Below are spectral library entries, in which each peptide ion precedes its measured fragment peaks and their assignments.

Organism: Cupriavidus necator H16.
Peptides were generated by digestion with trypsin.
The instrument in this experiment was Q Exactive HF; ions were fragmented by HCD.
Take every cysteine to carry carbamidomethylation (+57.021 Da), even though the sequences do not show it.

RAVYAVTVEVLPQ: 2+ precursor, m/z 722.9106
101.071/24 (immonium Q)
102.055/28 (immonium E)
110.072/38
120.081/41
129.102/34
130.050/20 (y1-17)
136.076/32 (immonium Y)
147.076/137 (y1)
147.113/24
157.134/14
169.134/14
175.119/31
180.102/54
183.113/15 (internal VT-18)
185.165/17
187.144/15
197.129/21
199.181/30
200.140/29
201.123/21 (internal VT)
210.317/15
215.139/16
226.118/15 (y2-18)
227.103/50 (y2-17)
228.134/90
229.119/24 (internal VE)
242.150/13
244.129/999 (y2)
261.127/31
264.174/24
276.101/14
330.166/21 (internal TVE)
357.213/54 (y3)
372.214/16 (b7-18^2)
381.219/14 (b7^2)
389.186/24
421.748/72 (b8-18^2)
430.753/28 (b8^2)
485.777/14
486.274/15 (b9-18^2)
488.253/15
495.275/43 (b9^2)
652.305/18
658.378/36
660.383/43 (b6)
708.846/13
729.415/34
743.420/18 (b7-18)
761.431/35 (b7)
772.877/16
842.498/28
860.499/32 (b8)
890.409/29
903.459/15
955.583/34
989.542/175 (b9)
1003.494/24
1060.615/34 (a10)
1088.611/156 (b10)
1104.542/44
1173.700/200 (a11)
1183.705/16
1201.695/416 (b11)
1217.627/20
Reliability: confident

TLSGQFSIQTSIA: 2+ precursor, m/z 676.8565
101.071/321 (immonium Q)
102.055/66
110.072/162
115.087/70
120.081/328 (immonium F)
129.066/78
129.102/140
136.076/187
143.081/81
143.118/105
147.113/86
157.134/78
171.076/91
171.113/89
173.129/295 (internal LS-28)
175.119/167
185.128/60 (y2-18)
185.165/117
186.087/99 (internal GQ)
187.144/999 (a2)
201.124/271 (internal LS)
203.139/383 (y2)
212.103/143 (internal QT-18)
213.160/70
215.139/653 (b2)
230.113/97 (internal QT)
242.150/138 (internal IQ)
255.109/58 (internal SGQ-18)
263.103/76
273.119/143 (internal SGQ)
281.124/143
284.160/119 (b3-18)
288.203/79
299.135/57
302.171/99 (b3)
329.182/71 (internal SIQ)
352.174/75
408.716/141
412.219/86
420.187/79 (internal SGQF)
469.241/72 (b5-18)
487.251/100 (b5)
523.267/64
557.781/64
602.291/130
616.309/102 (b6-18)
620.304/71
634.320/123 (b6)
662.333/76
669.357/66
685.327/84
703.341/233 (b7-18)
721.353/161 (b7)
798.414/79
816.425/220 (b8-18)
818.428/97
831.402/71
834.436/125 (b8)
855.473/81
900.419/65
962.497/69 (b9)
978.456/57
1114.551/83
1132.558/63 (b11-18)
Reliability: confident